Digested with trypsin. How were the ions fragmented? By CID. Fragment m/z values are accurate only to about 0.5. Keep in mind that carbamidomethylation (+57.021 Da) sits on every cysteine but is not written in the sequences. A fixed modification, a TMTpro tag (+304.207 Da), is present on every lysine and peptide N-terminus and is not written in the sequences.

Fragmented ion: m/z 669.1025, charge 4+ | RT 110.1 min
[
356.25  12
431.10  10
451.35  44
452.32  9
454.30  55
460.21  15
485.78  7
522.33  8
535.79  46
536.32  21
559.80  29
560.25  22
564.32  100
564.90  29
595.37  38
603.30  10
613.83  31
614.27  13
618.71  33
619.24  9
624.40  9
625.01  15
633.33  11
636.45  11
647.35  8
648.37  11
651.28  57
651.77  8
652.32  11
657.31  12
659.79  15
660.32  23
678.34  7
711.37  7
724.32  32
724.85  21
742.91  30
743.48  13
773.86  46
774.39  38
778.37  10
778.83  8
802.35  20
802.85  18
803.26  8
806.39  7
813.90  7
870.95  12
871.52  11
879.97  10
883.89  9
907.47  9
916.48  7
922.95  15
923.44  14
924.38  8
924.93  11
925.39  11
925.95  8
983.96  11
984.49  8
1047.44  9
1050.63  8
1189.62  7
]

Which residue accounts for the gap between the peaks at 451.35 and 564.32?
A difference of 112.97 is observed; it matches leucine or isoleucine (L/I), residue mass 113.08.

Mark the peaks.
y3++ = 356.25 | y1 = 451.35 | y1 isotope = 452.32 | y5++ = 454.30 | y6++ = 535.79 | y2 = 564.32 | b9++ = 595.37 | y8++ = 613.83 | b10++ = 660.32 | y9++ = 678.34 | y3 = 711.37 | b11++ = 724.32 | y10++ = 742.91 | b12++ = 773.86 | y11++ = 778.83 | b13++ = 802.35 | b5 = 806.39 | y12++ = 813.90 | b14++ = 883.89 | y5 = 907.47 | b7 = 1047.44 | b9 = 1189.62

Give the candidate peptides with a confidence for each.
#1 DVDDGLQAAEEVGYPVM[+15.9949]IK	99%

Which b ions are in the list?
b5, b7, b9, b10, b11, b12, b13 and b14.

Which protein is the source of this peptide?
Acetyl-CoA carboxylase 1 (ACACA, Q13085), residues 293 to 311.

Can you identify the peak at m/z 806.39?
m/z 806.39: b5, the first 5 residues (DVDDG), charge 1+.